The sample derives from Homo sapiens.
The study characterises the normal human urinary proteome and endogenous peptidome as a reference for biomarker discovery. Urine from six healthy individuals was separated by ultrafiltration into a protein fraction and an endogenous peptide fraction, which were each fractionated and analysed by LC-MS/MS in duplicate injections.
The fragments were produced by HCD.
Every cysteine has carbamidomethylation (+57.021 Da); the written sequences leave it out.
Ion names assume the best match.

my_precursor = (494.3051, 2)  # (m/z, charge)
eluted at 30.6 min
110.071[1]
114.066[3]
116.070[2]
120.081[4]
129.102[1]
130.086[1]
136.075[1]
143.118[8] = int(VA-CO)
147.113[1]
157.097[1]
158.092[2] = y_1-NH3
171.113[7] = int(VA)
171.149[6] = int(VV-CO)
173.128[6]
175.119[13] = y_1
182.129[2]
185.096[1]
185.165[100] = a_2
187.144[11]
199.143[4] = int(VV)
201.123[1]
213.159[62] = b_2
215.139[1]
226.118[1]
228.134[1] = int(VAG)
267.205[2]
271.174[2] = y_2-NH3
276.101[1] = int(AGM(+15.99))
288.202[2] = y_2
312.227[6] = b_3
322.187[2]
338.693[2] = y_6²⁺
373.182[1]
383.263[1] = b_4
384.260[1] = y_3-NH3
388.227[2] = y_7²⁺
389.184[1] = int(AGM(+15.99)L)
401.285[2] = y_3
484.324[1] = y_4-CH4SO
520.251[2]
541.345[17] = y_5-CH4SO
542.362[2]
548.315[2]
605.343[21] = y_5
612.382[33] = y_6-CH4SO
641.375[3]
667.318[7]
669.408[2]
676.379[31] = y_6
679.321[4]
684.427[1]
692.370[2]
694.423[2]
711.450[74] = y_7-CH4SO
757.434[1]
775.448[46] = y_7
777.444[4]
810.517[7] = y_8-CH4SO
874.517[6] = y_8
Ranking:
#1 IVVAGM(+15.99)LLR (confidence 0.99)
Modified residues: oxidation on M6 | Formula: C44H82N12O11S | Calculated mass: 986.5947 Da | Mass error: +1.0 ppm | Cleavages seen: 7 of 8 | Protein's organism: Homo sapiens | Stretches of unproven order: G5-M6